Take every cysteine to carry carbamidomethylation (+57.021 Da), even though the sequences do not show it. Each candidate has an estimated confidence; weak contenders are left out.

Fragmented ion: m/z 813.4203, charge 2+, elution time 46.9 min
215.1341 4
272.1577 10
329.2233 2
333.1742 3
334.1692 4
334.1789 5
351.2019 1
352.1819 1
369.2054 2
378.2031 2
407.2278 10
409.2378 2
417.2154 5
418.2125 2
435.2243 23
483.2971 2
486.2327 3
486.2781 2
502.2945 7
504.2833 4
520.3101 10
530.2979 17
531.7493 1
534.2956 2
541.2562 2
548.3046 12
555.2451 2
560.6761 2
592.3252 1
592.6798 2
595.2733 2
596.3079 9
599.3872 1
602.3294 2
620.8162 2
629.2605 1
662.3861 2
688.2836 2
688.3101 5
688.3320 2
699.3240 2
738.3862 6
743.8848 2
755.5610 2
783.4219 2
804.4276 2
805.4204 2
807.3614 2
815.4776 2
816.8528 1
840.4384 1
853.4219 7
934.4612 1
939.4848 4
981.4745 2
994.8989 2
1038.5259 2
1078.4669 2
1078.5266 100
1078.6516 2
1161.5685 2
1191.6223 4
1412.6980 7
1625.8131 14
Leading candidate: TLGYLPQDFGVYPR (99%)
Modifications: none; Precursor error: +0.7 ppm; Share of listed intensity explained: 69%; Cleavages seen: 9 of 13; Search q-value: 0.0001; From protein: ABC transporter ATP-binding protein (CCNA_03681, A0A0H3CDR3); Position in protein: 75-88; Taxon: Caulobacter vibrioides
Marked peaks: 215.13 (b2); 272.16 (b3); 407.23 (a4); 417.22 (b4-H2O); 418.21 (y3-NH3); 435.22 (b4); 520.31 (a5); 530.30 (b5-H2O); 534.30 (y4); 548.30 (b5); 596.31 (y10^2); 738.39 (y6); 804.43 (p-H2O^2); 853.42 (y7); 981.47 (y8); 1078.53 (y9); 1191.62 (b11); 1625.81 (p)

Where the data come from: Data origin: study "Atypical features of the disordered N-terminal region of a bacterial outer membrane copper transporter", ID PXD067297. This sample is of Caulobacter vibrioides NA1000 origin. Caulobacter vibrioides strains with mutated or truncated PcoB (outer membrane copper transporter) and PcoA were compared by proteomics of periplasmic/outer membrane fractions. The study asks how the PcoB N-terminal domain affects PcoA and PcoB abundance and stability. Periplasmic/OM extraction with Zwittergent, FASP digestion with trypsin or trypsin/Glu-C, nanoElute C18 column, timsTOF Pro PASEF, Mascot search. Experimental condition: strain: NA1000; medium: PYE. Enzyme used for proteolysis: trypsin. Which instrument? timsTOF Pro.